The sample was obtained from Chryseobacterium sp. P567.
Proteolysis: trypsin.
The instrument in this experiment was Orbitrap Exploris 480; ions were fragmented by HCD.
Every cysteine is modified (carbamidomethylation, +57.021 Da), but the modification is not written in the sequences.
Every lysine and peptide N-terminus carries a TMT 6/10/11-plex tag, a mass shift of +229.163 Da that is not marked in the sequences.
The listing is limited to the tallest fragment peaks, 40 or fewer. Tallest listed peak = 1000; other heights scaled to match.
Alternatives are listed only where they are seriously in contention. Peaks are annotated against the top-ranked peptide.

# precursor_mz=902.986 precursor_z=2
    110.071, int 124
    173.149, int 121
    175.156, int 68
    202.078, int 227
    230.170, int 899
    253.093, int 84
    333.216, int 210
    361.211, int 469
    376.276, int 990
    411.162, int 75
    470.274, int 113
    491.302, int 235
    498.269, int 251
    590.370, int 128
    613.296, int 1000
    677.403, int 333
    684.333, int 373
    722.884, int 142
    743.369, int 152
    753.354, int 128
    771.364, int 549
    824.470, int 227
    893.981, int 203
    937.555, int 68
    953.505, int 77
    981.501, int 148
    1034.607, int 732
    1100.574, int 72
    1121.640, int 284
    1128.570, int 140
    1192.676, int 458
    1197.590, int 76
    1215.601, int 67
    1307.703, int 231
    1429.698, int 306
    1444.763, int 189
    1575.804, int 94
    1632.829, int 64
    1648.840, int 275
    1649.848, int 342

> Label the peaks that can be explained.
{"y1": 376.276, "y2": 491.302, "y3": 590.370, "y4": 677.403, "y5": 824.470, "y6": 937.555, "y7": 1034.607, "y8": 1121.640, "y9": 1192.676, "y10": 1307.703, "y11": 1444.763, "y11^2": 722.884, "b1": 361.211, "b2": 498.269, "b3": 613.296, "b4": 684.333, "b5": 771.364, "b7": 981.501, "b8": 1128.570, "b9": 1215.601, "b11": 1429.698, "b5-H2O": 753.354, "b9-H2O": 1197.590, "a1": 333.216, "a2": 470.274, "a5": 743.369, "a7": 953.505, "a8": 1100.574, "precursor-H2O^2": 893.981, "internal-HD": 253.093, "internal-HDAS": 411.162, "immonium H": 110.071, "cleaved tag": 230.170}

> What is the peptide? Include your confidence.
#1 MHDASPLFSVDK (99%)

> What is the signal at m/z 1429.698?
At m/z 1429.698: b11, corresponding to the first 11 residues (MHDASPLFSVD), charge 1+.

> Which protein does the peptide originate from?
S9 family peptidase (EU348_11230, A0A411DMX8, Chryseobacterium indologenes), residues 557 to 568.

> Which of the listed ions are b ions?
b1, b2, b3, b4, b5, b7, b8, b9 and b11.